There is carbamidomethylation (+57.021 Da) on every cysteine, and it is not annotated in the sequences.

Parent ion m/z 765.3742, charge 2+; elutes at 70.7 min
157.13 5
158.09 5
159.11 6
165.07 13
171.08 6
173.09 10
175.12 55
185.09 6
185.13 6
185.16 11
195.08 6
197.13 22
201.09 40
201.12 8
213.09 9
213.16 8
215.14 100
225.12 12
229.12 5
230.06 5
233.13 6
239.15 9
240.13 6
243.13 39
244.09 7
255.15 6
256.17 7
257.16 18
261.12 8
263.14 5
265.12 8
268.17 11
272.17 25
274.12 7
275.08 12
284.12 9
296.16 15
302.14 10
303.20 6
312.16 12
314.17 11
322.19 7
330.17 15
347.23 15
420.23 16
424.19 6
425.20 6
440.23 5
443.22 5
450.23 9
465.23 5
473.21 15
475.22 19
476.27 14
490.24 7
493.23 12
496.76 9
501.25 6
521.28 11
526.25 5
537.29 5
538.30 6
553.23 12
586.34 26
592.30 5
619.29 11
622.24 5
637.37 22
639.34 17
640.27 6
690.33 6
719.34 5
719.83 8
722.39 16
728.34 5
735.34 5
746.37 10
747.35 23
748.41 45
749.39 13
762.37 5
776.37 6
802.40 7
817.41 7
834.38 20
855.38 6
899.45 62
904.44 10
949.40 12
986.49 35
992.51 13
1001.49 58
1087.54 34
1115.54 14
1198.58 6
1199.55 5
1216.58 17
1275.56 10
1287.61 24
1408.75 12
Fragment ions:
215.14  a2+
225.12  b2-H2O+
243.13  b2+
284.12  internal AET-H2O
296.16  b3-H2O+
302.14  internal AET
312.16  internal ESL-H2O
314.17  b3+
330.17  internal ESL
347.23  y3+
424.19  internal PYY
425.20  b4-H2O+
443.22  b4+
450.23  y7++
476.27  y4+
493.23  internal YESL
526.25  b5-H2O+
553.23  internal PYYE
639.34  y5+
802.40  y6+
899.45  y7+
986.49  y8+
1087.54  y9+
1198.58  y10-H2O+
1199.55  y10-NH3+
1216.58  y10+
1287.61  y11+
Ranking: {"ELAETSPYYESLK": "99%"}
PTMs: none | Intensity explained: 37% | Bond coverage: 9 of 12 | Source protein: Heat shock protein 75 kDa, mitochondrial (101737543, H9U397) | Protein positions: 498-510 | Residues whose order the peaks leave open: E1-L2, S11-K13

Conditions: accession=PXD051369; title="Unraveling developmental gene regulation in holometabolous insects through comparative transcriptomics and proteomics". Material from Bombyx mori was analysed. Proteins were cut into peptides with trypsin. Setup: Orbitrap Exploris 480, HCD.